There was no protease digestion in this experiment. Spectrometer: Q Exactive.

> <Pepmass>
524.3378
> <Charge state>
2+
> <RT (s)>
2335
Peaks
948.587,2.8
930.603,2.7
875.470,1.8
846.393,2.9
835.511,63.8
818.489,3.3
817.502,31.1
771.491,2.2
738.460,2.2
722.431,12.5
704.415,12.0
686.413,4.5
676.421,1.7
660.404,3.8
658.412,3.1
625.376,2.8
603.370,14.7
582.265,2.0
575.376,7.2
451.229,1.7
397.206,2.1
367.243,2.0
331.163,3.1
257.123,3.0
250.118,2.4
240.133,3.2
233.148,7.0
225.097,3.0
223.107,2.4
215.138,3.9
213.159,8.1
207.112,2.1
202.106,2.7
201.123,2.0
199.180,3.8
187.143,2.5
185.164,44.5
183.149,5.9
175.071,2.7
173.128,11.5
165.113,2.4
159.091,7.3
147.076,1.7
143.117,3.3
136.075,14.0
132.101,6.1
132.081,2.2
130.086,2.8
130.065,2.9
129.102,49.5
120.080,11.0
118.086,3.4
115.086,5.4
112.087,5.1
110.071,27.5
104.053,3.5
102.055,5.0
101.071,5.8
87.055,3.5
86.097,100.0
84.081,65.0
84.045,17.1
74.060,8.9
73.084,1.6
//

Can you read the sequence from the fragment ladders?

The precursor at m/z 524.3378, charge 2+, has a neutral mass of 1046.661 Da.

Here is the y series, read from the C-terminus and starting from water plus a proton (19.018):
y1 132.101: +113.083 = L/I
y2 233.148: +101.047 = T
y 625.376: +392.228 = a gap, left open
y 738.460: +113.084 = L/I
y 835.511: +97.051 = P
y 948.587: +113.076 = L/I
Gap between the last y ion and the whole peptide (MH+): 99.08 = V

From these steps alone: VLPL[392.228]TL. Read L as L or I.

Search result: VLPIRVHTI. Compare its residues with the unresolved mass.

Gap 392.228 -> RVH (392.228)
Total: 1046.660 Da calculated, 1046.661 Da from the precursor.

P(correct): 0.99
Ion assignments: 74.060 is immonium T | 86.097 is immonium L/I | 110.071 is immonium H | 112.087 is immonium R-NH3 | 132.101 is y1+ | 185.164 is a2+ | 213.159 is b2+ | 215.138 is y2-H2O+ | 233.148 is y2+ | 367.243 is int(PIR) | 603.370 is int(PIRVH) | 625.376 is y5+ | 704.415 is int(PIRVHT) | 738.460 is y6+ | 817.502 is y7-H2O+ | 818.489 is y7-NH3+ | 835.511 is y7+ | 948.587 is y8+